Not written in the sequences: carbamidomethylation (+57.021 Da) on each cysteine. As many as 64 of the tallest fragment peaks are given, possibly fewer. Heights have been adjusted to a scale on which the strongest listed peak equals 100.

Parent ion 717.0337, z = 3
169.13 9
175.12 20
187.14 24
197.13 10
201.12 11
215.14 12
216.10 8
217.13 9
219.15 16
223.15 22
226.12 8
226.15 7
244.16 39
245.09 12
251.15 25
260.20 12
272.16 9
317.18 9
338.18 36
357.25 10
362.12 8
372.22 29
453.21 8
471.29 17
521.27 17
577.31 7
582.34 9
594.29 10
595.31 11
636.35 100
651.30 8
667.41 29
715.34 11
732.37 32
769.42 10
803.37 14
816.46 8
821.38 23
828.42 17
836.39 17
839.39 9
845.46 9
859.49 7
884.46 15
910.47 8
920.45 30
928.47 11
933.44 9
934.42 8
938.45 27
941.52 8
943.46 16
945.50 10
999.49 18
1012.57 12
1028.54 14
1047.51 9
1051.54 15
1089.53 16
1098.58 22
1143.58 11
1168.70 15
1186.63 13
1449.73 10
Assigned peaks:
| m/z | ion |
|---|---|
| 201.12 | a(2) |
| 226.12 | internal GPA |
| 372.22 | y(4) |
| 471.29 | y(5) |
| 594.29 | b(5) |
| 651.30 | b(6) |
| 667.41 | y(7) |
| 821.38 | b(8)-H2O |
| 839.39 | b(8) |
| 884.46 | y(9) |
| 920.45 | b(9)-H2O |
| 938.45 | b(9) |
| 999.49 | y(10) |
| 1051.54 | b(10) |
Possible sequences:
- VEDHLGSTVIVDGCPVVGPAK [95%]
- VEDHLGSTVIVDGCPVVGAPK [5%]
The peaks leave doubt about the order of one residue pair.
Chemical formula: C93H153N25O31S | Calculated mass: 2148.0885 Da | Bonds covered: 10 of 20 | Protein: Eukaryotic translation initiation factor 3 subunit B (A0A3Q0KGE3) | Protein positions: 25-45 | Precursor neutral mass: 2148.079 Da

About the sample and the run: Sample species: Schistosoma mansoni. Conditions of this sample: material: male head; time: adult, 45 days after mouse infection; sex: male. Digest: trypsin.